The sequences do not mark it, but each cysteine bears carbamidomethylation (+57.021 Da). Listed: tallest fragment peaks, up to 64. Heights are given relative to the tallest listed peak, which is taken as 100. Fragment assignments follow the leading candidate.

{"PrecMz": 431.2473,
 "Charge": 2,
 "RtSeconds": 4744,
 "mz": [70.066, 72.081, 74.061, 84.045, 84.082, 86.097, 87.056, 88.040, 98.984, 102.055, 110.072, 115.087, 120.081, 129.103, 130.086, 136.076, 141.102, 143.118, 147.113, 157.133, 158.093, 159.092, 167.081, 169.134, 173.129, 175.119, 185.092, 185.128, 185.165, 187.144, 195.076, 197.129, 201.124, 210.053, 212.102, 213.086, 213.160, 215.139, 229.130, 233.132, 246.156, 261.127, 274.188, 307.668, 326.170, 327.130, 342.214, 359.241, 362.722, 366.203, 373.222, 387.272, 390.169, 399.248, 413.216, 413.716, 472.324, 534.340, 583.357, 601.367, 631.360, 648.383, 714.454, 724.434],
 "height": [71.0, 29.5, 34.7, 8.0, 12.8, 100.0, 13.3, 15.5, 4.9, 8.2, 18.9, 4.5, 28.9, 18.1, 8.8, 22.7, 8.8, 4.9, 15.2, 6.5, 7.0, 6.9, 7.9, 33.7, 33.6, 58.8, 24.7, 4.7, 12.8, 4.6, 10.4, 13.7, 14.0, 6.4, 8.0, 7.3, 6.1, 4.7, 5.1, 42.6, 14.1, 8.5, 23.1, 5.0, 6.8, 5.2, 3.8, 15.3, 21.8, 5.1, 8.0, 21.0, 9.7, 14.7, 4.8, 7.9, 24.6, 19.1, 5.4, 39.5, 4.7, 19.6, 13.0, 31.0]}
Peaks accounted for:
84.045,immonium E-H2O
86.097,immonium L/I
102.055,immonium E
158.093,y(1)-NH3
175.119,y(1)
197.129,b(2)-CH4SO
229.130,y(2)-NH3
233.132,a(2)
246.156,y(2)
261.127,b(2)
326.170,b(3)-CH4SO
342.214,y(3)-NH3
359.241,y(3)
390.169,b(3)
399.248,p-CH4SO++
472.324,y(4)
583.357,y(5)-H2O
601.367,y(5)
714.454,y(6)
First choice: M[+15.9949]LELLAR
Probability correct: 99%
Formula: C37H68N10O11S; Precursor mass error: +1.2 ppm; Share of listed intensity explained: 37%; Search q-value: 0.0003; Protein match: Vacuolar protein sorting-associated protein 29 (vps-29, Q86D99); Location: 103-109
Apparently also in the isolation window: DPNFLVR/2 at m/z 430.74, with b(2) 213.086, y(2) 274.188, b(3) 327.130, y(3) 387.272, y(4) 534.340, y(5) 648.383

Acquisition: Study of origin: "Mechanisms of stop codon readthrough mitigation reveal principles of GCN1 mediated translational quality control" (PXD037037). Organisms in this study: Caenorhabditis elegans and Homo sapiens. Enzyme used for proteolysis: trypsin. Instrument: Q Exactive HF (fragmentation by HCD).